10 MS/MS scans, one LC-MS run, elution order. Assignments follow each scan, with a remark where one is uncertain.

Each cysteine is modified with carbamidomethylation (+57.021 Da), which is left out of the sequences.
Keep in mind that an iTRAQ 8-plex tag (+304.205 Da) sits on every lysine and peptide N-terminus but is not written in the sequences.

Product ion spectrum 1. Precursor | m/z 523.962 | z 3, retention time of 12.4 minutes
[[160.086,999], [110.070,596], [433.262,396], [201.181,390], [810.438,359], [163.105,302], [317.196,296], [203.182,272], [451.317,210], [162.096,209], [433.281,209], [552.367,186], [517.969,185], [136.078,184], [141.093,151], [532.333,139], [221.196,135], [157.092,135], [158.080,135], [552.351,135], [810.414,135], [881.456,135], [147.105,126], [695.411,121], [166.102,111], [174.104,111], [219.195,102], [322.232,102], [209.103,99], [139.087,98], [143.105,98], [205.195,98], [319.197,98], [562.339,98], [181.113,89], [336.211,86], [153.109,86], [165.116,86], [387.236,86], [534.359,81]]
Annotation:
y1+: 451.32
y2+: 552.37
b2+: 532.33
b3+: 695.41
b4+: 810.44
b5+: 881.46
y2-H2O+: 534.36
y3-H2O++: 336.21
precursor-H2O+++: 517.97
H immonium: 110.07
Y immonium: 136.08
Sequences that fit:
* QVYDAHTK	0.99
Formula: C56[13C]14H112N18[15N]2O20; Intensity explained: 30%; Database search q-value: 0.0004; Source protein: Caveolin-1 (Cav1, P49817)

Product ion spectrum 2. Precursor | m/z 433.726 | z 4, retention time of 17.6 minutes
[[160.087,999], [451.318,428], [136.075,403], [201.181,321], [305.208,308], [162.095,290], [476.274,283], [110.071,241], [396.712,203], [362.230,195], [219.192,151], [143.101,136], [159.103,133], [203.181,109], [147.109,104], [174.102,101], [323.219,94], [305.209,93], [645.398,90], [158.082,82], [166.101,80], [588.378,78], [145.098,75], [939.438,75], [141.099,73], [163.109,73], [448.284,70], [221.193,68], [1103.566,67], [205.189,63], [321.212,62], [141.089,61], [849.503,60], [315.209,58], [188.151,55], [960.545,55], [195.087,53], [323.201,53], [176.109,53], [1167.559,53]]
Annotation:
y1+: 451.32
y2+: 588.38
y3+: 645.40
y3++: 323.20
y5+: 849.50
b1+: 362.23
b2+: 476.27
a2+: 448.28
H immonium: 110.07
Y immonium: 136.08
Sequences that fit:
* GNYDEGFGHK	0.99
Formula: C63[13C]14H114N20[15N]2O23; Intensity explained: 31%; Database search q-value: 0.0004

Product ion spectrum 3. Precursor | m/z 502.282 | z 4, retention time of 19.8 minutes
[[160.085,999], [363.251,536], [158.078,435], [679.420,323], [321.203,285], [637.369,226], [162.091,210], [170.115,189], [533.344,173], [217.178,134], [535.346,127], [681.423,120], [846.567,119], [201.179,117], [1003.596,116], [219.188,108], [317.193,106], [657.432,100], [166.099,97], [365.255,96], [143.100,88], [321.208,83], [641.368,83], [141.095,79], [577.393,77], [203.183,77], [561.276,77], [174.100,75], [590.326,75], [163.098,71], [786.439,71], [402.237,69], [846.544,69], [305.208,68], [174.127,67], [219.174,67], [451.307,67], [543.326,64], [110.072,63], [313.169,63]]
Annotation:
y5+: 590.33
y7+: 786.44
b3+: 657.43
Sequences that fit:
* RVPPPGSQPPVLNTSR	0.60
* YGRAGSKGFNANR	0.05
* none of these	0.35

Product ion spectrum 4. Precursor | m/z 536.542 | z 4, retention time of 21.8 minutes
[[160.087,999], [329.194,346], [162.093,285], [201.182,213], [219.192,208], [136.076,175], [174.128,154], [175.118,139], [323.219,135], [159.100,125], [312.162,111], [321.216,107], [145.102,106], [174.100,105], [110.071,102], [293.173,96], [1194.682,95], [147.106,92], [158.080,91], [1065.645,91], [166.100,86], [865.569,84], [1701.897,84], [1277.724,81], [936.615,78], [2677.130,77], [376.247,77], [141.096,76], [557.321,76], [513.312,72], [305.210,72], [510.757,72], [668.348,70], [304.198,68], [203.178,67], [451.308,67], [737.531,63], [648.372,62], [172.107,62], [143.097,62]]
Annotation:
y1+: 175.12
y3+: 329.19
b2+: 865.57
b3+: 936.62
b4+: 1065.65
b5+: 1194.68
b6++: 648.37
b9+: 1701.90
y3-NH3+: 312.16
y6-NH3+: 668.35
b6-H2O+: 1277.72
Y immonium: 136.08
cleaved tag: 305.21
Sequences that fit:
* KQAEETYENIPGR	0.99
Formula: C79[13C]14H151N25[15N]2O30; Intensity explained: 28%; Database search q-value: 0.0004; Source protein: Importin-5 (Ipo5, Q8BKC5)

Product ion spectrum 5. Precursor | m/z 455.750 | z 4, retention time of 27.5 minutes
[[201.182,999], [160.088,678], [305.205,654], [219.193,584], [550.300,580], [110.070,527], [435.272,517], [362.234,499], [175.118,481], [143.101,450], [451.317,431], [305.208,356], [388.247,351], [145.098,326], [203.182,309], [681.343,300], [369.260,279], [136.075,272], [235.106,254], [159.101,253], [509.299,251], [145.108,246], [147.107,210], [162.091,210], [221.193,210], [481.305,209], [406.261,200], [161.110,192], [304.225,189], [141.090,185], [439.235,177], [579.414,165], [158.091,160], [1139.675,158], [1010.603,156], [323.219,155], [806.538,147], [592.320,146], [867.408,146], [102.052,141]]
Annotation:
y1+: 175.12
y3+: 435.27
y4+: 550.30
y5+: 681.34
y7+: 867.41
b1++: 369.26
b4+: 1010.60
y1-NH3+: 158.09
b2-H2O+: 806.54
Sequences that fit:
* KSEGEMDFLR	0.99
Formula: C65[13C]14H130N20[15N]2O24S; Intensity explained: 22%; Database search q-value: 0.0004; Source protein: Eukaryotic translation initiation factor 3 subunit L (Eif3l, Q8QZY1)

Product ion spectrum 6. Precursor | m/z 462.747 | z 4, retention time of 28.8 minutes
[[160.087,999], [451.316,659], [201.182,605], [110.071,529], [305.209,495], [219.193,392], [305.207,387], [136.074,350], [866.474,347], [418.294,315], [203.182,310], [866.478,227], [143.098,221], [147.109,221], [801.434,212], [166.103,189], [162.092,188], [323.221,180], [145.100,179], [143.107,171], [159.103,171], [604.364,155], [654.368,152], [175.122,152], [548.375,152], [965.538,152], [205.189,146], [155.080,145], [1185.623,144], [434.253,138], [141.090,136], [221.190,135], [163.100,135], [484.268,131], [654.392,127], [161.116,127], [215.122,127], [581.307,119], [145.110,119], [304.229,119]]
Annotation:
y1+: 175.12
y4+: 484.27
y4+++: 162.09
y6+: 654.37
y7+: 801.43
H immonium: 110.07
Sequences that fit:
* VEFETHFGIAHTR	0.90
Formula: C77[13C]7H126N23[15N]O23; Intensity explained: 14%; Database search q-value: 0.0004; Source protein: Glutamine--fructose-6-phosphate aminotransferase [isomerizing] 2 (Gfpt2, Q9Z2Z9)

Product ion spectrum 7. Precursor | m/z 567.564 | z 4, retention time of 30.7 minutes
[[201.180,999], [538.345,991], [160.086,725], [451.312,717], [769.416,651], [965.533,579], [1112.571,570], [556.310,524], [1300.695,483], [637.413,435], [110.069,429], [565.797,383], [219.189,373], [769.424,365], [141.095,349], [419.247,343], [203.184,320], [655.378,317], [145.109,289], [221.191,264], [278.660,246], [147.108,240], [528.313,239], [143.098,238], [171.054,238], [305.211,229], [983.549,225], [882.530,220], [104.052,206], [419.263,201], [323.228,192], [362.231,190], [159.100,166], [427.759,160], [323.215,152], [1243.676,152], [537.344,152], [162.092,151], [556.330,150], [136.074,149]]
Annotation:
y1+: 451.31
y2+: 538.35
y3+: 637.41
b1+: 362.23
b2+: 419.25
b3+: 556.31
b3++: 278.66
b4+: 655.38
b5+: 769.42
b7+: 983.55
b8++: 565.80
b9+: 1243.68
b10+: 1300.70
b7-H2O+: 965.53
b8-H2O+: 1112.57
a3+: 528.31
M immonium: 104.05
H immonium: 110.07
cleaved tag: 305.21
Sequences that fit:
* GGHVNLTM(ox)LGAMQVSK	0.99
Formula: C83[13C]14H167N27[15N]2O28S2; Intensity explained: 54%; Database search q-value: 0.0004; Source protein: Succinyl-CoA:3-ketoacid coenzyme A transferase 1, mitochondrial (Oxct1, Q9D0K2)

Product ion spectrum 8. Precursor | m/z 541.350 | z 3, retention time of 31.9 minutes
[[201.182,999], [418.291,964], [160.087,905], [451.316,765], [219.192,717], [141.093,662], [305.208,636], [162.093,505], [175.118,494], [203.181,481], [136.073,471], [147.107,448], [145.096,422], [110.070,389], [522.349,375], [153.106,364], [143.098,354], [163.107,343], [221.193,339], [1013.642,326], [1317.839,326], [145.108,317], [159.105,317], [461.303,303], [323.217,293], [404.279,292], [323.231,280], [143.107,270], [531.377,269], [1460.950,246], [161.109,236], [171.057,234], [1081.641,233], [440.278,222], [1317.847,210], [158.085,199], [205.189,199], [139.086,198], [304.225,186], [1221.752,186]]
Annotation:
y1+: 175.12
b1+: 418.29
b2+: 531.38
b5+: 1221.75
b6-NH3+: 1317.84
Sequences that fit:
* LIKEELIR	0.90
Formula: C60[13C]14H132N18[15N]2O19; Intensity explained: 14%; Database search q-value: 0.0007; Source protein: Probable ATP-dependent RNA helicase DDX46 (Ddx46, Q569Z5)

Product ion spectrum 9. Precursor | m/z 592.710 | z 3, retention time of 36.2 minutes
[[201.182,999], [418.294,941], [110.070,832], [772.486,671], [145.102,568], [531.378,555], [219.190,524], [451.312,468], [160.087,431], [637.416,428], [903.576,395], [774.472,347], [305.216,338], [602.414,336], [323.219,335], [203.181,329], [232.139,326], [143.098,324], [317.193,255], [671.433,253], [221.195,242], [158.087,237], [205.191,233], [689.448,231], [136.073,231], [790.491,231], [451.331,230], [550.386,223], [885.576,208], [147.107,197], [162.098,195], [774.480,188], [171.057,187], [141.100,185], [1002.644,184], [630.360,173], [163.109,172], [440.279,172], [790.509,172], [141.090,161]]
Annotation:
y1+: 451.31
y2+: 550.39
y3+: 637.42
y4+: 774.48
b1+: 418.29
b2+: 531.38
b3+: 602.41
b4+: 689.45
b5+: 790.49
b6+: 903.58
b7+: 1002.64
b4-H2O+: 671.43
b5-H2O+: 772.49
b6-H2O+: 885.58
H immonium: 110.07
Sequences that fit:
* LLASTLVHSVK	0.99
Formula: C67[13C]14H142N20[15N]2O21; Intensity explained: 45%; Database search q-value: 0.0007; Source protein: Bcl-2-associated transcription factor 1 (Bclaf1, Q8K019)

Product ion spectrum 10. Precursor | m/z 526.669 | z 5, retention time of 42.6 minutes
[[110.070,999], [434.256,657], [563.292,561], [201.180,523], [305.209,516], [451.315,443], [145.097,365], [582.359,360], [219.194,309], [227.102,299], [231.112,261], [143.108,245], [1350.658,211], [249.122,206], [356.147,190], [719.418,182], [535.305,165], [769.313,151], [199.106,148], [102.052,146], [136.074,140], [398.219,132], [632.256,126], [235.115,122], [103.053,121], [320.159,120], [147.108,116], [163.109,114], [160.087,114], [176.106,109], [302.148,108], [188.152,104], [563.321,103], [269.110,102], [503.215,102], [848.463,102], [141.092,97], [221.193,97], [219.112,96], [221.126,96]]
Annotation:
y1+: 451.32
y2+: 582.36
y3+: 719.42
y4+: 848.46
y8+: 1350.66
b1+: 434.26
b2+: 563.29
a2+: 535.31
int(PE-CO): 199.11
int(AF): 219.11
int(PE): 227.10
int(FT-H2O): 231.11
int(FT): 249.12
int(FTA-H2O): 302.15
int(FTA): 320.16
int(PEE): 356.15
int(FLH): 398.22
int(PEEF): 503.22
int(PEEFE): 632.26
int(PEEFEH): 769.31
H immonium: 110.07
Sequences that fit:
* EEFTAFLHPEEFEHMK	0.90
Formula: C107[13C]14H177N27[15N]2O34S; Intensity explained: 61%; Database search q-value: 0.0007; Source protein: Reticulocalbin-1 (Rcn1, Q05186)

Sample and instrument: The specimen is from Mus musculus. An isogenic pair of normal and Ras-transformed NIH-3T3 mouse fibroblasts was used to test how three chemically different Hsp90 inhibitors (geldanamycin, PU-H71, pochoxime A) change the proteome, and whether transformed cells are more sensitive. Cells were treated at IC25 doses or with DMSO for 24 h, and the eight conditions were multiplexed with iTRAQ 8-plex in three biological experiments, each fractionated before LC-MS/MS. Cleavage enzyme: trypsin. The instrument used was TripleTOF 5600.